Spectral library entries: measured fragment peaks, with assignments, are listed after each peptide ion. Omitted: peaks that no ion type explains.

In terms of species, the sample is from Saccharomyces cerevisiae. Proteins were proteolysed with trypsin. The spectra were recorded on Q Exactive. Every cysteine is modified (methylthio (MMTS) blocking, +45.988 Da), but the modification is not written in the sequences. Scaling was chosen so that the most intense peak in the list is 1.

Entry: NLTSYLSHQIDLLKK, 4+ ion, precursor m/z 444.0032
857.543=0.10 = y7
729.480=0.12 = y6
679.391=0.07 = y11²⁺
616.400=0.10 = y5
597.863=0.20 = y10²⁺
541.321=0.12 = y9²⁺
501.372=0.23 = y4
497.804=0.20 = y8²⁺
388.291=0.11 = y3
275.207=0.24 = y2
251.100=0.09 = int(SY)
242.184=0.07 = int(LK)
228.134=0.09 = b2
225.097=0.20 = int(SH)
223.108=0.41 = int(SY-CO)
201.123=0.08 = int(LS)
200.138=1.00 = a2
189.086=0.20 = int(TS)
183.112=0.29 = int(LS-H2O)
161.091=0.34 = int(TS-CO)
147.112=0.30 = y1
136.075=0.60 = immonium Y
130.086=0.07 = y1-NH3
129.102=0.84 = y1-H2O
Certainty: 99%

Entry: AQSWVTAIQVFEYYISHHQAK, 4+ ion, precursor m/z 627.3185
1521.743=0.13 = y12
1422.681=0.41 = y11
1276.606=0.25 = y10 13C
1275.603=0.24 = y10
1146.571=0.52 = y9
983.504=0.72 = y8
967.991=0.05 = y16²⁺
857.452=0.11 = b8
825.409=0.12 = y13²⁺
820.440=0.62 = y7
816.896=0.29 = y13-NH3²⁺
816.396=0.16 = y13-H2O²⁺
761.375=0.38 = y12²⁺
752.370=0.05 = y12-H2O²⁺
744.364=0.36 = b7
726.356=0.27 = b7-H2O
711.844=0.61 = y11²⁺
707.357=1.00 = y6
689.349=0.05 = y6-H2O
673.328=0.13 = b6
655.318=0.22 = b6-H2O
638.301=0.34 = y10²⁺
629.299=0.17 = y10-H2O²⁺
620.330=0.40 = y5
573.786=0.39 = y9²⁺
572.282=0.13 = b5
554.274=0.13 = b5-H2O
483.266=0.59 = y4
473.211=0.06 = b4
455.203=0.13 = b4-H2O
440.180=0.20 = int(FEY)
414.234=0.12 = int(TAIQ)
410.725=0.06 = y7²⁺
376.187=0.18 = int(VFE)
375.201=0.11 = int(QVF)
373.186=0.13 = int(SWV)
358.175=0.19 = int(VFE-H2O)
355.174=0.11 = int(SWV-H2O)
346.210=0.20 = y3
329.180=0.10 = y3-NH3
328.198=0.06 = y3-H2O
327.133=0.06 = int(YY)
313.186=0.16 = int(AIQ)
299.138=0.12 = int(YY-CO)
287.134=0.17 = b3
277.118=0.66 = int(FE)
274.118=0.71 = int(SW)
270.107=0.05 = b3-NH3
269.123=0.12 = b3-H2O
266.124=0.17 = int(HQ)
249.122=0.31 = int(FE-CO)
247.146=0.23 = int(VF)
246.123=0.37 = int(SW-CO)
242.149=0.38 = int(IQ)
228.133=0.19 = int(QV)
219.149=0.29 = int(VF-CO)
218.149=0.13 = y2
201.123=0.19 = y2-NH3
200.139=0.36 = y2-H2O
200.103=0.51 = b2
185.127=0.15 = int(AI)
183.076=0.42 = b2-NH3
173.092=0.13 = int(TA)
Certainty: 99%